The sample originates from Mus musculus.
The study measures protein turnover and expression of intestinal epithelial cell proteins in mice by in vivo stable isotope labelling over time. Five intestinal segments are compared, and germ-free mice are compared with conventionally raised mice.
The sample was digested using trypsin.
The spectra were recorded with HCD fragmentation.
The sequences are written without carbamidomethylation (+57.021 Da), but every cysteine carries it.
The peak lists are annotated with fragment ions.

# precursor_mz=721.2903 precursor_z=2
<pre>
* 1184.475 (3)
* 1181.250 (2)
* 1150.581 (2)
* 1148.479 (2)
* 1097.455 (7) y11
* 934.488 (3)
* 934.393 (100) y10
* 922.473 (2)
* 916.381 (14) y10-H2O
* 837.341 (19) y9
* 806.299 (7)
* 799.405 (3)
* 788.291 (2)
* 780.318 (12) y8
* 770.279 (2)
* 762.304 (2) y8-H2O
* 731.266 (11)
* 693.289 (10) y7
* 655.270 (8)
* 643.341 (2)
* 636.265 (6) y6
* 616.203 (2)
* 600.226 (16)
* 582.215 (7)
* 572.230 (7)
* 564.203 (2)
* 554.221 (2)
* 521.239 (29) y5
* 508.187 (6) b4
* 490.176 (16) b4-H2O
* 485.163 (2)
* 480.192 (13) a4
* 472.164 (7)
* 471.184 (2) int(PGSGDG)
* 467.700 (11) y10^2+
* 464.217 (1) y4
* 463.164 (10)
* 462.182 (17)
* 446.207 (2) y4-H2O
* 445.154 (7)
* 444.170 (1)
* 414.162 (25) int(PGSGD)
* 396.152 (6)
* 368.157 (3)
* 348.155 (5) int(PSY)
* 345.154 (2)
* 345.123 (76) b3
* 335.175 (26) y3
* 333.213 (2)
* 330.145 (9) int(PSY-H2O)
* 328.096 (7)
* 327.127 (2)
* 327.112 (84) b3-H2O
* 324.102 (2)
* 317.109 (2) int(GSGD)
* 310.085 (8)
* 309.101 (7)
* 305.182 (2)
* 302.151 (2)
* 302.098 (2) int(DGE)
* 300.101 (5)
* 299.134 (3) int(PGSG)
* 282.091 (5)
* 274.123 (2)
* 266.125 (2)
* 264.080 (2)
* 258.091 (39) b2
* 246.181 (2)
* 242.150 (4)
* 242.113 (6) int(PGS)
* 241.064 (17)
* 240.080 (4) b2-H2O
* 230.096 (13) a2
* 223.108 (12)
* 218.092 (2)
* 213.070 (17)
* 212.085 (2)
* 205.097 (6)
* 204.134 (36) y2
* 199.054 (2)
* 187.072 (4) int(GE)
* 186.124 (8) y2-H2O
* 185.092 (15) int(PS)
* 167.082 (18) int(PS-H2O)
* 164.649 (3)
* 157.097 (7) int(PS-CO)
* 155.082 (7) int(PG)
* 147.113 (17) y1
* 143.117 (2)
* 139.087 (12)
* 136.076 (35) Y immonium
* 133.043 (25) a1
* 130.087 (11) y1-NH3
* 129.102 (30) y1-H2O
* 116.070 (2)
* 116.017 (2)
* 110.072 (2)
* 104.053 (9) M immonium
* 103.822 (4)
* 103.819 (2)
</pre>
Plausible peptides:
* CPSYPGSGDGEMGK, 0.99
Mods: only the fixed ones
Molecular formula: C58H88N16O23S2
Theoretical neutral mass: 1440.5650 Da
Matched intensity: 73%
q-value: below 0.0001
Protein match: GDP-mannose 4,6 dehydratase (Gmds, Q8K0C9)
Position in protein: 8-21
Precursor neutral mass: 1440.566 Da
Residues whose order the peaks leave open: C1-P2